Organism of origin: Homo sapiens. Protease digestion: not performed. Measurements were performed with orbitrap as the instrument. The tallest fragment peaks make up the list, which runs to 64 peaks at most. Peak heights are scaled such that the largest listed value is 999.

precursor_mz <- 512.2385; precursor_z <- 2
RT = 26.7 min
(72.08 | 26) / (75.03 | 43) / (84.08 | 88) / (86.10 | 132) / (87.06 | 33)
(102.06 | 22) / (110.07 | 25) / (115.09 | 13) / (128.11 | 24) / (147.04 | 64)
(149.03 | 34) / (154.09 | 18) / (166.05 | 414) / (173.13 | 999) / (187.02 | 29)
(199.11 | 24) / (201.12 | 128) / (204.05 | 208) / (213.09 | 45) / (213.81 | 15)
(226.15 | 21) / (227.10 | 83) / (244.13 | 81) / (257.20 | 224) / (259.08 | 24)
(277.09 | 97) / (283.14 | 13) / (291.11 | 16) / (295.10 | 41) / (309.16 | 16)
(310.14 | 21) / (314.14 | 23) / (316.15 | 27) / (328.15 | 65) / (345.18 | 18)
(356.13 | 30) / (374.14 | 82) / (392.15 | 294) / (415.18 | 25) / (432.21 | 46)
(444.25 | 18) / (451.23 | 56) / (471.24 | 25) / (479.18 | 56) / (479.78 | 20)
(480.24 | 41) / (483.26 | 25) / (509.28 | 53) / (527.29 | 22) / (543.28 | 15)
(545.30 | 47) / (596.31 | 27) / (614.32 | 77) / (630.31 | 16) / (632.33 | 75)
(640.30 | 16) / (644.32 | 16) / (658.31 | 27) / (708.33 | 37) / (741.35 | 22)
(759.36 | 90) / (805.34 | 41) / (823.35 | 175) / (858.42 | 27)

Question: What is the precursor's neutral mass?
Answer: 1022.462 Da, obtained as 2 × (m/z − 1.00728).

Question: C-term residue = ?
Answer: The residue is methionine (M).

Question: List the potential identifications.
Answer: SLDKTSPEM[Oxidation] [firm]

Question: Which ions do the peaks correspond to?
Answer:
m/z 166.05: y1 +M[Oxidation]
m/z 295.10: y2 +E
m/z 392.15: y3 +P
m/z 479.18: y4 +S
m/z 708.33: y6 +KT
m/z 823.35: y7 +D
m/z 201.12: b2 +SL
m/z 316.15: b3 +D
m/z 444.25: b4 +K
m/z 545.30: b5 +T
m/z 632.33: b6 +S
m/z 858.42: b8 +PE
m/z 277.09: y2-H2O
m/z 328.15: y3-CH4SO
m/z 374.14: y3-H2O
m/z 415.18: y4-CH4SO
m/z 644.32: y6-CH4SO
m/z 759.36: y7-CH4SO
m/z 805.34: y7-H2O
m/z 527.29: b5-H2O
m/z 614.32: b6-H2O
m/z 173.13: a2
m/z 480.24: precursor-CH4SO++
m/z 199.11: PE-CO internal
m/z 227.10: PE internal
m/z 244.13: DK internal
m/z 314.14: SPE internal
m/z 345.18: DKT internal
m/z 432.21: DKTS internal
m/z 84.08: immonium K-NH3
m/z 86.10: immonium L/I
m/z 102.06: immonium E

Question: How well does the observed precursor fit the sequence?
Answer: From the calculated m/z, 512.2368, an error of +3.3 ppm follows.

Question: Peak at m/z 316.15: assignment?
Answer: Peak at m/z 316.15, assigned b3: the first 3 residues (SLD), charge 1+.

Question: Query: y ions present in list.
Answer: y1, y2, y3, y4, y6 and y7.